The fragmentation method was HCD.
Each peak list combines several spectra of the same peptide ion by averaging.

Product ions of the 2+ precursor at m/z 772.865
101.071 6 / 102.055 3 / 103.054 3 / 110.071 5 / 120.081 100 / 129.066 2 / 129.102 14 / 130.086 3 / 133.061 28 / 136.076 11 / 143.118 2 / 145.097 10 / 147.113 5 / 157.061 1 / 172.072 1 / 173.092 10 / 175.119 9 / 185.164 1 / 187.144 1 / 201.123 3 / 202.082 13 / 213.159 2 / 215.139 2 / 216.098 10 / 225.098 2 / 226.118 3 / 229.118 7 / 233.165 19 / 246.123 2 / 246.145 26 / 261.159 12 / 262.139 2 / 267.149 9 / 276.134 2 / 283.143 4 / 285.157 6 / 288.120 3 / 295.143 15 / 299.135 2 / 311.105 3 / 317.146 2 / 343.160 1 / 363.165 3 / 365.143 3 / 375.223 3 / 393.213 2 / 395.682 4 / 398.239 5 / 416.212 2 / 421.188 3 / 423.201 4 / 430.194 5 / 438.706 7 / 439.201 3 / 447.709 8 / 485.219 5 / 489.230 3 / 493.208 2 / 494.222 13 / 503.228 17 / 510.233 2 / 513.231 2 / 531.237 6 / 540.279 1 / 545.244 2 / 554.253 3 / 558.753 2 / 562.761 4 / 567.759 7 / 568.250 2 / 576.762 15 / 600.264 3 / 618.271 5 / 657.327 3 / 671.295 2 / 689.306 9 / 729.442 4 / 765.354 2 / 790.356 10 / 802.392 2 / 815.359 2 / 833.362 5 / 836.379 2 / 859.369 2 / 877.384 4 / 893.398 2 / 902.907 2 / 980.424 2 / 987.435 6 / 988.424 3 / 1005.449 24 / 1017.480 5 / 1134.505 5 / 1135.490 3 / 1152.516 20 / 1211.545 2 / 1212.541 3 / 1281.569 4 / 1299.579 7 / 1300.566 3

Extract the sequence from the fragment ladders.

A neutral mass of 1543.715 Da follows from the precursor at m/z 772.865 with charge 2+.

y fragments, read from the C-terminus, starting with one water and one proton (19.018):
y1 133.061: +114.043 = N
y2 246.145: +113.084 = L/I
y3 393.213: +147.068 = F
y4 540.279: +147.066 = F
Difference between MH+ and the last y ion: 1004.44 = residues left unassigned

b ions read from the N-terminal end; the starting point is a proton (1.007):
b2 173.092: +172.085 = a mass that would fit A + T
b3 288.120: +115.028 = D
b4 416.212: +128.092 = K
b5 531.237: +115.025 = D
b6 618.271: +87.034 = S
b7 689.306: +71.035 = A
b8 790.356: +101.050 = T
b9 877.384: +87.028 = S
b10 1005.449: +128.065 = Q
b11 1152.516: +147.067 = F
b12 1299.579: +147.063 = F
Whole peptide (MH+, less water) minus the last b ion: 227.13 = a mass that would fit A + R, or L/I + N, or Q + V

These singly charged ions give only part of the sequence: [172.085 Da]DKDSATSQFFLN. Mass does not tell L from I, so L stands for either.

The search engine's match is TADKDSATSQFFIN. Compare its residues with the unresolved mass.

Gap 172.085 -> TA (172.085)
Whole peptide: calculated 1543.715 Da, measured 1543.715.

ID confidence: very strong, 99%
Peak assignments: 133.061: y1 +N, 246.145: y2 +I, 393.213: y3 +F, 540.279: y4 +F, 173.092: b2 +TA, 288.120: b3 +D, 416.212: b4 +K, 531.237: b5 +D, 618.271: b6 +S, 689.306: b7 +A, 790.356: b8 +T, 395.682: b8(2+), 877.384: b9 +S, 439.201: b9(2+), 1005.449: b10 +Q, 503.228: b10(2+), 1152.516: b11 +F, 576.762: b11(2+), 1299.579: b12 +F, 229.118: y2-17, 513.231: b5-18, 600.264: b6-18, 671.295: b7-18, 859.369: b9-18, 430.194: b9-18(2+), 987.435: b10-18, 988.424: b10-17, 494.222: b10-18(2+), 1134.505: b11-18, 1135.490: b11-17, 567.759: b11-18(2+), 568.250: b11-17(2+), 1281.569: b12-18, 145.097: a2, 216.098: int SQ, 233.165: int FI-28, 261.159: int FI, 267.149: int FF-28, 276.134: int QF, 295.143: int FF, 299.135: int TSQ-18, 317.146: int TSQ, 363.165: int SQF, 423.201: int QFF, 510.233: int SQFF, 101.071: imm(Q), 120.081: imm(F), 1300.566: b12+i